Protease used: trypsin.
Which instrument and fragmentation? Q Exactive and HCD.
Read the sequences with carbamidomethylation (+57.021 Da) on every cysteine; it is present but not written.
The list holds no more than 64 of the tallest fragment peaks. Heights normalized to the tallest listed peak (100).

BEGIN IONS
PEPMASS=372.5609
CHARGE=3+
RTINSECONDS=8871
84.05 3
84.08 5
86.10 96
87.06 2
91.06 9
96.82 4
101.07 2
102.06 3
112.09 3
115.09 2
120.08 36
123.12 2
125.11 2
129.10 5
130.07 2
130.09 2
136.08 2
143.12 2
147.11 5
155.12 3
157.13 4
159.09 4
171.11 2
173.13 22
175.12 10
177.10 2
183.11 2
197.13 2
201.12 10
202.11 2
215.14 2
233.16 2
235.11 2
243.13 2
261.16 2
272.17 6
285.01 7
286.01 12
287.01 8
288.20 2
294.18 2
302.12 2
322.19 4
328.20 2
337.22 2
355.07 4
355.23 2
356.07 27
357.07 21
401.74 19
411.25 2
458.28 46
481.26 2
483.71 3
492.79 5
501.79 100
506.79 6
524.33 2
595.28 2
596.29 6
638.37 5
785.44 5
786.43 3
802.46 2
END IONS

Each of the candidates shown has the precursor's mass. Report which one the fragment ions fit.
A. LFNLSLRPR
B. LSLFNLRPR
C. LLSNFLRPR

B, LSLFNLRPR. Count the b and y ions that match: 4 for A, 8 for B and 5 for C.

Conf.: 0.99
Explained peaks: Imm-L/I (86.10), Imm-N (87.06), Imm-R-NH3 (112.09), Imm-F (120.08), a2 (173.13), y1 (175.12), b2-H2O (183.11), b2 (201.12), internal LF-CO (233.16), internal LF (261.16), y2 (272.17), y5^2+ (328.20), y6^2+ (401.74), y3-NH3 (411.25), y7^2+ (458.28), y8-H2O^2+ (492.79), y8^2+ (501.79), y4-NH3 (524.33), y5-NH3 (638.37), y6-NH3 (785.44), y6 (802.46)